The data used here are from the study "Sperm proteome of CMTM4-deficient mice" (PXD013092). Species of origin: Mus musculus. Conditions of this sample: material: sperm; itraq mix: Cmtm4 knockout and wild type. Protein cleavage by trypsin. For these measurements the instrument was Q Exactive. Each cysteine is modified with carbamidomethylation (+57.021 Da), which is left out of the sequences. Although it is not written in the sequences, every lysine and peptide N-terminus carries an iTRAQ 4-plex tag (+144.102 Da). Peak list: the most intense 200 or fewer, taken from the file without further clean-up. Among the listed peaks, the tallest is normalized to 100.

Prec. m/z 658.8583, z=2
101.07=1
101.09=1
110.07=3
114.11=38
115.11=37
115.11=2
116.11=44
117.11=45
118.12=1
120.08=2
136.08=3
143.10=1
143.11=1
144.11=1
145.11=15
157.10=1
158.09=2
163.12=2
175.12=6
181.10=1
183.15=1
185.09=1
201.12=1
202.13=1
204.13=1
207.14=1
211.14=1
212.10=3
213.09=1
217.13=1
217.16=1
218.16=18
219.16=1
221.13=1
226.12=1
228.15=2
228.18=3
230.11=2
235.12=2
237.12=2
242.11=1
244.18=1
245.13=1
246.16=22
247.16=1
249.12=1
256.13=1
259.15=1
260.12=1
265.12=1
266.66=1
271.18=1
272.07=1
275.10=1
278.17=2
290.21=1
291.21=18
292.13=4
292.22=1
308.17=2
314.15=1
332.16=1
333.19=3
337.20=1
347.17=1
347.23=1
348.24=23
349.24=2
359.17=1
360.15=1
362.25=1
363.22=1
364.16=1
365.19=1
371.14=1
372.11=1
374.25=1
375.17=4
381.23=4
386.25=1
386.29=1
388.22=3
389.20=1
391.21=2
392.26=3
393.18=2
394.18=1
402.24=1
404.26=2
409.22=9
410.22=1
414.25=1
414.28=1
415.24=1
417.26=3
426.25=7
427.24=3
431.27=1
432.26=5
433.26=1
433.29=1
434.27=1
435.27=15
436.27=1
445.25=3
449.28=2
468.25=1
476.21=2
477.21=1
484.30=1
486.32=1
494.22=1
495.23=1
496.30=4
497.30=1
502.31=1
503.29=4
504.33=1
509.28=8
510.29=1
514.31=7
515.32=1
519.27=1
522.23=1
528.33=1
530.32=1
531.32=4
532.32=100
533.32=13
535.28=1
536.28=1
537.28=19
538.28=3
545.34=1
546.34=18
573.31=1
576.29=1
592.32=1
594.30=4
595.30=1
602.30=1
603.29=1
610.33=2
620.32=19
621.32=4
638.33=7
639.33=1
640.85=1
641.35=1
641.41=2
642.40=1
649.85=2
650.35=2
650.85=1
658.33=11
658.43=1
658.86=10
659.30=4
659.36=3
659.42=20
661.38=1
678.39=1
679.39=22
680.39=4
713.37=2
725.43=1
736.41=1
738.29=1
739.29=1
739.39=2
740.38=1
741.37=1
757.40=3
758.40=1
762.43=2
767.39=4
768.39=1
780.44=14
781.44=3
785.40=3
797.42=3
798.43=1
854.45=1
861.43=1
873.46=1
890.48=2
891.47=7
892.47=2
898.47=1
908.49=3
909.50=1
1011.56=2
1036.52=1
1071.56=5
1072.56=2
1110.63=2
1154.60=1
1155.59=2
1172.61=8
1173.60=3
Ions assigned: y1 (291.21); y2 (348.24); y3 (435.27); y4 (532.32); y4++ (266.66); y5 (679.39); y6 (780.44); y7 (908.49); y8 (1071.56); b1 (246.16); b2 (409.22); b3 (537.28); b4 (638.33); b5 (785.40); y3-H2O (417.26); y4-H2O (514.31); y5-H2O (661.38); y6-H2O (762.43); y7-H2O (890.48); y7-NH3 (891.47); b2-H2O (391.21); b3-H2O (519.27); b4-H2O (620.32); b5-H2O (767.39); a1 (218.16); a2 (381.23); a3 (509.28); a4 (610.33); a5 (757.40); precursor-H2O++ (649.85); precursor-NH3++ (650.35); precursor++ (658.86); int PS-CO (157.10); int PS (185.09); int QT-H2O (212.10); int FP-CO (217.13); int TF-CO (221.13); int QT (230.11); int PSG (242.11); int FP (245.13); int TF (249.12); int YQ (292.13); int FPS-H2O (314.15); int FPS (332.16); int YQT-H2O (375.17); int YQT (393.18); imm Q (101.07); imm F (120.08); imm Y (136.08); tag ion (145.11); reporter (114.11); reporter (115.11); reporter (115.11); reporter (116.11); reporter (117.11); reporter iso1 (118.12); a1 iso1 (219.16); b1 iso1 (247.16); y1 iso1 (292.22); y2 iso1 (349.24); b2 iso1 (410.22); y3 iso1 (436.27); a3 iso1 (510.29); y4-H2O iso1 (515.32); y4 iso1 (533.32); b3 iso1 (538.28); b4-H2O iso1 (621.32); b4 iso1 (639.33); precursor-NH3++ iso1 (650.85); precursor++ iso1 (659.36); y5 iso1 (680.39); a5 iso1 (758.40); b5-H2O iso1 (768.39); y6 iso1 (781.44); y7-NH3 iso1 (892.47); y7 iso1 (909.50); y8 iso1 (1072.56)
Hits:
- TYQTFPSGK: 0.99
Calculated mass: 1315.7016 Da
Matched intensity: 73%
Backbone bonds with an ion: 8 of 8
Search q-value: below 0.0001
Order not fixed by the main ion series: none